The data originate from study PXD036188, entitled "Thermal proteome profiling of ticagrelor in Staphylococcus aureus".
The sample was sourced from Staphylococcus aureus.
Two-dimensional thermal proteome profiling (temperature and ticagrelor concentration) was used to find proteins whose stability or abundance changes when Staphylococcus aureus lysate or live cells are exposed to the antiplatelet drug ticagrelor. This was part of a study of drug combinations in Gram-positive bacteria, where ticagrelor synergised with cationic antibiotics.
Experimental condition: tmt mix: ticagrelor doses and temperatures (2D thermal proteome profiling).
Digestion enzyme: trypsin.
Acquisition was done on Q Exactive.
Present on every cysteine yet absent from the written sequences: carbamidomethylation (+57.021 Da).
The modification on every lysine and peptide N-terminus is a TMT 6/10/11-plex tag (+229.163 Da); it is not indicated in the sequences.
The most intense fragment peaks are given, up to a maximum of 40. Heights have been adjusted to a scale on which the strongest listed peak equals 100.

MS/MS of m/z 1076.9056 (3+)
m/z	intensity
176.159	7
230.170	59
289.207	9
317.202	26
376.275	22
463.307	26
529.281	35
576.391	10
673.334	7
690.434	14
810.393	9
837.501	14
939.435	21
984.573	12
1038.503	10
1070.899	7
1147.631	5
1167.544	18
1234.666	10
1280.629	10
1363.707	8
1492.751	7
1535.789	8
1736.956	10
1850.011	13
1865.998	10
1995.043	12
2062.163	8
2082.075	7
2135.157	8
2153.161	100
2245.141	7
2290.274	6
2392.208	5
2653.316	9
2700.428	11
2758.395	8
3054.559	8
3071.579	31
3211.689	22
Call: SPDSGHEVELVKEESYFFNISK, probability 99%
Elemental formula: C138[13C]12H229N30[15N]3O45
Intensity explained: 69%
Backbone bonds with an ion: 19 of 21
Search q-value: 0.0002
Protein's organism: Staphylococcus aureus
Measured neutral mass: 3227.695 Da
Interpreted peaks:
176.159	7	unassigned
230.170	59	tag ion
289.207	9	a1
317.202	26	b1
376.275	22	y1
463.307	26	y2
529.281	35	b3
576.391	10	y3
673.334	7	b5
690.434	14	y4
810.393	9	b6
837.501	14	y5
939.435	21	b7
984.573	12	y6
1038.503	10	b8
1070.899	7	precursor-H2O(3+)
1147.631	5	y7
1167.544	18	b9
1234.666	10	y8
1280.629	10	b10
1363.707	8	y9
1492.751	7	y10
1535.789	8	unassigned
1736.956	10	b12
1850.011	13	y11
1865.998	10	b13
1995.043	12	b14
2062.163	8	y13
2082.075	7	b15
2135.157	8	unassigned
2153.161	100	unassigned
2245.141	7	b16
2290.274	6	y15
2392.208	5	b17
2653.316	9	b19
2700.428	11	y19
2758.395	8	unassigned
3054.559	8	unassigned
3071.579	31	unassigned
3211.689	22	unassigned